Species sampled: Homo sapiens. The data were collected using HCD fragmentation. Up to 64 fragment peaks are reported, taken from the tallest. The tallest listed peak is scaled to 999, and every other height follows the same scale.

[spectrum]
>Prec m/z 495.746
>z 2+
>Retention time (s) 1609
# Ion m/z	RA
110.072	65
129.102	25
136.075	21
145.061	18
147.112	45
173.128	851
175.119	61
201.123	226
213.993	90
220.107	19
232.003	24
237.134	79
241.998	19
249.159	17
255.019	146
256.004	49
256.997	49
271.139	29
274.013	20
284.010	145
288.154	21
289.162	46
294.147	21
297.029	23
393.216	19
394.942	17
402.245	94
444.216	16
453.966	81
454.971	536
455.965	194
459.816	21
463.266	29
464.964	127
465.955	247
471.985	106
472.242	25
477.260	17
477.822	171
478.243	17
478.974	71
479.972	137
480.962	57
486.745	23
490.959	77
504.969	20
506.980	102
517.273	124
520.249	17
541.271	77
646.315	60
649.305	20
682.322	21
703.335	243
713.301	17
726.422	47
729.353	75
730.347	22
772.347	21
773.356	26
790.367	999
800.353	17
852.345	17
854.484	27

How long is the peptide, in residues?
The peptide is 9 residues long.

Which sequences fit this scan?
SLSGEDLNR, probability 0.99

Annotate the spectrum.
y1 175.119
y2 289.162
y3 402.245
y4 517.273
y5 646.315
y6 703.335
y7 790.367
b2 201.123
b3 288.154
a2 173.128
prec-H2O++ 486.745
internal SG 145.061

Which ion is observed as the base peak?
Ion: y7. m/z: 790.367. Corresponds to the last 7 residues (SGEDLNR), charge 1+.